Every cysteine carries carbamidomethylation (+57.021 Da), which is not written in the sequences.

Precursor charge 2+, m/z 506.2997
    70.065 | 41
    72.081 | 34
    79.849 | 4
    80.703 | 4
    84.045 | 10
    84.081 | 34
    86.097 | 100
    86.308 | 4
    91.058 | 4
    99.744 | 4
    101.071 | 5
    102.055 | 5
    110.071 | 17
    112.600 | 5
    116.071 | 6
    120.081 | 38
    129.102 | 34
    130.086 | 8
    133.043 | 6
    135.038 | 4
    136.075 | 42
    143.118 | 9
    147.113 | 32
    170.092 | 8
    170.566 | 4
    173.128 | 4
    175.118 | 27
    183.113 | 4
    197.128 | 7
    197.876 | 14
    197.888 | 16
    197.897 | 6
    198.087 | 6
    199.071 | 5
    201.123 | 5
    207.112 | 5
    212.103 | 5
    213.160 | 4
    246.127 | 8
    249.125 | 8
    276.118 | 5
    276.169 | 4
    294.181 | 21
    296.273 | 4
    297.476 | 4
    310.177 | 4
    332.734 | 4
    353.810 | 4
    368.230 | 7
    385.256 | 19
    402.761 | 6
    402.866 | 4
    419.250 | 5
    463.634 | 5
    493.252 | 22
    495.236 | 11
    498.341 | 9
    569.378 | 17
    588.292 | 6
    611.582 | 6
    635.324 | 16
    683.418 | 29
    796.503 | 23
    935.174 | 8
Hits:
1. QSLNALPIR	0.99
Modifications: none | Elemental formula: C44H78N14O13 | Monoisotopic mass: 1010.5873 Da | Mass error: -2.4 ppm | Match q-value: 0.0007 | Protein: XPG_I_2 domain-containing protein (A0A3Q0KIB8) | Organism: Schistosoma mansoni | Measured neutral mass: 1010.585 Da
Peak identities:
175.118	y1
385.256	y3
498.341	y4
569.378	y5
683.418	y6
796.503	y7
368.230	y3-NH3
198.087	b2-H2O
199.071	b2-NH3
101.071	a1
70.065	imm P
84.045	imm Q-NH3
86.097	imm L/I

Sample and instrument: Source species: Schistosoma mansoni. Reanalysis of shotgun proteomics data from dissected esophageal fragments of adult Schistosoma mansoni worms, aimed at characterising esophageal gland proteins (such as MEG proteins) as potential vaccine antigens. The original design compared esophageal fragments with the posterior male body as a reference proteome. The sample: material: esophageal fragment of adult worm; time: adult, 45 days after mouse infection. Protease for the digest: trypsin. Instrument | Q Exactive HF.